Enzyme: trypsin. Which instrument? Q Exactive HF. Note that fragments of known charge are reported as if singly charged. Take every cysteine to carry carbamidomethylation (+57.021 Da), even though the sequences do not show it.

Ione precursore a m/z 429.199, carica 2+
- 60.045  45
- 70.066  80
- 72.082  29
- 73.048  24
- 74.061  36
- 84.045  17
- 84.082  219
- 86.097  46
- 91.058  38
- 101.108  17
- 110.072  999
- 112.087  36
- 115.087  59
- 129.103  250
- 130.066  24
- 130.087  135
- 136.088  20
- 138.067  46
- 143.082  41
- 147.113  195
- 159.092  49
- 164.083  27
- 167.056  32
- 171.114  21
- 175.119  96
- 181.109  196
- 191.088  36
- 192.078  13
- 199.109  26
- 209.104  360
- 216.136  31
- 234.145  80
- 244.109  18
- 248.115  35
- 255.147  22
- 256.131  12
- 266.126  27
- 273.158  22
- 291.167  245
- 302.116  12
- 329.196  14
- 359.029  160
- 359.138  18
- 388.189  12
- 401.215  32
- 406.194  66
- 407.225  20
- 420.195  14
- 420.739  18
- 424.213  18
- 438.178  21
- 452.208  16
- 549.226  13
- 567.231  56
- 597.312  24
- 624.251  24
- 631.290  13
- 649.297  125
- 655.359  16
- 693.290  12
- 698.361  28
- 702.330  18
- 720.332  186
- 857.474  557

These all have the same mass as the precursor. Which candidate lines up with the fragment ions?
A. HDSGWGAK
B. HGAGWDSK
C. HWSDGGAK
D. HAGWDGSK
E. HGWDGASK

Select D (HAGWDGSK).

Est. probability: 0.99
Marked peaks: 60.045 is immonium S, 84.082 is immonium K-NH3, 101.108 is immonium K, 110.072 is immonium H, 129.103 is y1-H2O, 130.087 is y1-NH3, 147.113 is y1, 159.092 is immonium W, 181.109 is a2, 209.104 is b2, 216.136 is y2-H2O, 234.145 is y2, 244.109 is int GW, 248.115 is b3-H2O, 266.126 is b3, 273.158 is y3-H2O, 291.167 is y3, 302.116 is int WD, 359.138 is int GWD, 406.194 is y4, 420.195 is parent-H2O++, 424.213 is a4, 452.208 is b4, 549.226 is b5-H2O, 567.231 is b5, 624.251 is b6, 631.290 is y6-H2O, 649.297 is y6, 720.332 is y7